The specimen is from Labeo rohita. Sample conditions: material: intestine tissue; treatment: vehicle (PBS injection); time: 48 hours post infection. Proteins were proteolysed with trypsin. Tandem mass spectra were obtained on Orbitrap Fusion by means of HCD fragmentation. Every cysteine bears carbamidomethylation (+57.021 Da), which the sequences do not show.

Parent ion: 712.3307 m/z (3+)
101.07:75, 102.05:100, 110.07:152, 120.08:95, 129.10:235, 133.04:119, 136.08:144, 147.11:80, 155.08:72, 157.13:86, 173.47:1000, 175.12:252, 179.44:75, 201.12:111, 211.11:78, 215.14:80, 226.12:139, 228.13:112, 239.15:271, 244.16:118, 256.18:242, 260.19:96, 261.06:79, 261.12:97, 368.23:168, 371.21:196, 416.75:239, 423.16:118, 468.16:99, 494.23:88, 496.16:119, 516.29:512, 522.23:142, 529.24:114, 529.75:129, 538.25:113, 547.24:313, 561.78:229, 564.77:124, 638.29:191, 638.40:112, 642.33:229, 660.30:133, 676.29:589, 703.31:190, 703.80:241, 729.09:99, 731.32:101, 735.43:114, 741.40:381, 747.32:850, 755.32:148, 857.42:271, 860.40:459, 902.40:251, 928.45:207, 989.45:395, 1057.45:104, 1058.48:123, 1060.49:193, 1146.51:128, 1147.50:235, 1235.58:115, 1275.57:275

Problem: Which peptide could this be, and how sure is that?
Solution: VRPYPQCSSAELAENEER
Estimated confidence: 0.99
Could also be: nothing close

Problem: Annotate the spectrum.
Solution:
175.12 y1
547.24 y4
676.29 y5
747.32 y6
860.40 y7
989.45 y8
1060.49 y9
1147.50 y10
256.18 b2
516.29 b4
741.40 b6
371.21 b6(2+)
538.25 b9(2+)
1146.51 b10
1275.57 b11
638.29 b11(2+)
522.23 y9-NH3(2+)
239.15 b2-NH3
120.08 b2-NH3(2+)
1058.48 b9-NH3
529.24 b9-H2O(2+)
529.75 b9-NH3(2+)
564.77 b10-H2O(2+)
226.12 internal-PQ
261.12 internal-PY
101.07 Q immonium
102.05 E immonium
133.04 C(cam) immonium
136.08 Y immonium

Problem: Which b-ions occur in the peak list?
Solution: b2, b4, b6, b9, b10 and b11.

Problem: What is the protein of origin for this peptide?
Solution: Phospholipid phosphatase 2 (H4Q32_000327, A0ABQ8LI69), residues 207 to 224.